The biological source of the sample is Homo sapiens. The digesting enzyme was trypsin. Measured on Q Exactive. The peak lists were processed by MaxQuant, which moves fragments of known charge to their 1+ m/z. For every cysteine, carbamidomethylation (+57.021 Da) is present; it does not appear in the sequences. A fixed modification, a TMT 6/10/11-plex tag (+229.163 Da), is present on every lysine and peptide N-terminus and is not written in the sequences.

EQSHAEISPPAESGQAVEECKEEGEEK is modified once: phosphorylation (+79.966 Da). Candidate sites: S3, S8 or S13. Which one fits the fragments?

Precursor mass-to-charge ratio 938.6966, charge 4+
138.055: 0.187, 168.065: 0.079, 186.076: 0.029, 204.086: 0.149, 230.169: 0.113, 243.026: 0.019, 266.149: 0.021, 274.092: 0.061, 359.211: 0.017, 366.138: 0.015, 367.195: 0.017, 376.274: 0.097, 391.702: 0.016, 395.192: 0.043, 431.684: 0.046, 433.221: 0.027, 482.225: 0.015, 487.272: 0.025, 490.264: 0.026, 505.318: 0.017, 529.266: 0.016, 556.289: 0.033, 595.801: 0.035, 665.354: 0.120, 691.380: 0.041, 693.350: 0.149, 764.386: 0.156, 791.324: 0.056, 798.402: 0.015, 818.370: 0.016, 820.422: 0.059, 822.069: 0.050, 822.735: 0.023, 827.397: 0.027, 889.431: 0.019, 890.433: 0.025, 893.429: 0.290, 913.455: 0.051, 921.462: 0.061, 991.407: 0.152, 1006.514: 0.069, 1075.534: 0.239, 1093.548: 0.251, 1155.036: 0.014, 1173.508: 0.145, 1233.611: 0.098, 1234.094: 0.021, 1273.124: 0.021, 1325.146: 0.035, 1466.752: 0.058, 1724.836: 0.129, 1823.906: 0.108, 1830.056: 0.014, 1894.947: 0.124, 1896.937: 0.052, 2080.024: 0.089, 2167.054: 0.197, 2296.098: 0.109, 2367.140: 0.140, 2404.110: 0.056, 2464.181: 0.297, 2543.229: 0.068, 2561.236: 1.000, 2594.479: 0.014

S3 carries the modification: EQS(+79.97)HAEISPPAESGQAVEECKEEGEEK. The ion evidence from b5(2+) at 431.684, b4 at 791.324 and b6 at 991.407 matches a modified S3 and not a modification on S8. The site that agrees with y15 at 2167.054, y18 at 2464.181 and y19 at 2561.236 is S3 and not S13.

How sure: 0.99
Peak annotations:
376.274: y1
505.318: y2
691.380: y4
820.422: y5
1466.752: y8
798.402: y9(2+)
1724.836: y10
1823.906: y11
1894.947: y12
2080.024: y14
2167.054: y15
2296.098: y16
2367.140: y17
2464.181: y18
822.069: y18(3+)
2561.236: y19
359.211: b1
487.272: b2
791.324: b4
431.684: b5(2+)
991.407: b6
2543.229: y19-H2O
556.289: b3-H3PO4
693.350: b4-H3PO4
764.386: b5-H3PO4
893.429: b6-H3PO4
1006.514: b7-H3PO4
1093.548: b8-H3PO4
1173.508: b8-H2O
595.801: b9-H3PO4(2+)
266.149: int. PPA
395.192: int. PPAE
482.225: int. PPAES
230.169: intact tag